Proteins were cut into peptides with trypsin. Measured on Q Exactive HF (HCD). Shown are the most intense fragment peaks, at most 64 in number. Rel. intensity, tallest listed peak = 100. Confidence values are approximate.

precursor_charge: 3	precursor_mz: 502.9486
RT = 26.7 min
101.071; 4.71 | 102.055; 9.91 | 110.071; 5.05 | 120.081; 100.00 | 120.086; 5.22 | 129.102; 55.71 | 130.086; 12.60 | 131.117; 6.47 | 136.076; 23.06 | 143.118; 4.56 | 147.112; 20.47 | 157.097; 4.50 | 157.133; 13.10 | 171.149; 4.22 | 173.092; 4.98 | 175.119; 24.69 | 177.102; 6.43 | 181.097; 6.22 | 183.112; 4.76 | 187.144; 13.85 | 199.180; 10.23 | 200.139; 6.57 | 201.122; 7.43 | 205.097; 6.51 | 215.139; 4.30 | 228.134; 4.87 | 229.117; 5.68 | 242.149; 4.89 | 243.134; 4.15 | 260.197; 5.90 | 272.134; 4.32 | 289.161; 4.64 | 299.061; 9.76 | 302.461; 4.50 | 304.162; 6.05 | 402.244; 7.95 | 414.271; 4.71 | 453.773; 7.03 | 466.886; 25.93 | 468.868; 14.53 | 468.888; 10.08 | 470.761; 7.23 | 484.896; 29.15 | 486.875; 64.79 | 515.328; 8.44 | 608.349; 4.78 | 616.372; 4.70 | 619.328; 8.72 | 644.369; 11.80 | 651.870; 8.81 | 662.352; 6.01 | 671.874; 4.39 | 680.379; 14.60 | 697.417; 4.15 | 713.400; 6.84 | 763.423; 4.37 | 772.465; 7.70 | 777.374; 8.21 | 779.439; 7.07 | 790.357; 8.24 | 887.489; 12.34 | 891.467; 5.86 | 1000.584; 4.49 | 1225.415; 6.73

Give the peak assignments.
175.12	y1
289.16	y2
402.24	y3
515.33	y4
644.37	y5
772.47	y6
887.49	y7
1000.58	y8
608.35	y10^2+
651.87	y11^2+
680.38	y12^2+
205.10	b2
272.13	y2-17
671.87	y12-17^2+
177.10	a2
102.06	immonium E
120.08	immonium F

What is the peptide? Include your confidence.
- FGSSKIDKELINR (confidence 99%)

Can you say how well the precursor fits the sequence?
Against the calculated m/z of 502.9473, the error is +2.5 ppm.

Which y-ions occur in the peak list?
y1, y2, y3, y4, y5, y6, y7, y8, y10, y11 and y12.

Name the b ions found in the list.
b2.